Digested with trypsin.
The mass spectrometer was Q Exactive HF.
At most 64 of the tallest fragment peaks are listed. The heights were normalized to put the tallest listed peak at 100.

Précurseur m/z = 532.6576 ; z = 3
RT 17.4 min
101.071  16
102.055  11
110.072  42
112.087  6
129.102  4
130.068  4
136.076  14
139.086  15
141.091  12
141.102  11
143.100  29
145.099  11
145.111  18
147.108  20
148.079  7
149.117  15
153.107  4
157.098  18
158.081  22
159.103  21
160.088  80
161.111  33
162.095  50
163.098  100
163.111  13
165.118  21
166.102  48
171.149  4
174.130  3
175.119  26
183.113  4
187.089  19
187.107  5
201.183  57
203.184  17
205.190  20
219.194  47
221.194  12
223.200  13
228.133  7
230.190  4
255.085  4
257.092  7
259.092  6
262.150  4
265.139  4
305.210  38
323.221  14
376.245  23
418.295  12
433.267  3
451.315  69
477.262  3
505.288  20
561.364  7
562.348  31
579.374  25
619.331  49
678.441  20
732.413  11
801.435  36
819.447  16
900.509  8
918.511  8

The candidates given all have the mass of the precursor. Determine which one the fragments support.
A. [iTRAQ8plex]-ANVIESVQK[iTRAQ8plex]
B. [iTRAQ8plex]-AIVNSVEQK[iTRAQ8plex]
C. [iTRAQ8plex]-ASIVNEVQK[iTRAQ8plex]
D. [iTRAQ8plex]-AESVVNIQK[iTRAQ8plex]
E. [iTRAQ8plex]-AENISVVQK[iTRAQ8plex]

E; [iTRAQ8plex]-AENISVVQK[iTRAQ8plex]. Matched b and y ions by option: 5 for A, 3 for B, 5 for C, 4 for D and 9 for E.

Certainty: 99%
Ions assigned:
m/z 451.315: y1
m/z 579.374: y2
m/z 678.441: y3
m/z 376.245: b1
m/z 505.288: b2
m/z 619.331: b3
m/z 732.413: b4
m/z 819.447: b5
m/z 918.511: b6
m/z 561.364: y2-H2O
m/z 562.348: y2-NH3
m/z 801.435: b5-H2O
m/z 900.509: b6-H2O
m/z 101.071: imm. Q
m/z 102.055: imm. E
m/z 305.210: intact tag